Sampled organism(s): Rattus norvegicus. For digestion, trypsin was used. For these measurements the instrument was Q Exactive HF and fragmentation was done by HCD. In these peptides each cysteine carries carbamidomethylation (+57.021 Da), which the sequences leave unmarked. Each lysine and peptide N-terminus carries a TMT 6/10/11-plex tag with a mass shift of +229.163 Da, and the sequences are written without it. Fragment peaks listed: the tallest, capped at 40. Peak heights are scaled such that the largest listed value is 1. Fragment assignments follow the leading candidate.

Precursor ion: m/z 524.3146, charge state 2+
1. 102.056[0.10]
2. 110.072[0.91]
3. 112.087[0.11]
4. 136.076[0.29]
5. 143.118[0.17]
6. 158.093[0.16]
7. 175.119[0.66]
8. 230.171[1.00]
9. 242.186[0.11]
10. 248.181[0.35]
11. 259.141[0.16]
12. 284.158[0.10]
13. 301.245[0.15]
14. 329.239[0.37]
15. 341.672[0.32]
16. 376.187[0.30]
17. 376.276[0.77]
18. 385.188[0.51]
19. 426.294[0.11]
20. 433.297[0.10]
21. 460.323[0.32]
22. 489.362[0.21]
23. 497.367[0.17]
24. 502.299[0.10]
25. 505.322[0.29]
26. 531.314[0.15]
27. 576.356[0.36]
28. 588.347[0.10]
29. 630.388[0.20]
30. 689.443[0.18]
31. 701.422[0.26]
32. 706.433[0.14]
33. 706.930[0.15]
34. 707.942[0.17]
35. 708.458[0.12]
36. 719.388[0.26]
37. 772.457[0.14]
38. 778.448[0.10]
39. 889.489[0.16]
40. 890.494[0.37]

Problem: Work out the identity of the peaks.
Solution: 175.119 [y1], 588.347 [y6], 719.388 [y7], 329.239 [b1], 531.314 [b3], 630.388 [b4], 701.422 [b5], 772.457 [b6], 158.093 [y1-NH3], 259.141 [y2-NH3], 301.245 [a1], 112.087 [immonium R-NH3], 230.171 [intact tag]

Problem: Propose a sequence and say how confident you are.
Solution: VMAVAATR 99%

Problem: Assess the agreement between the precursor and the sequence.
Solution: Computed m/z 524.3127, giving +3.5 ppm error.

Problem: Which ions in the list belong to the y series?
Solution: y1, y6 and y7.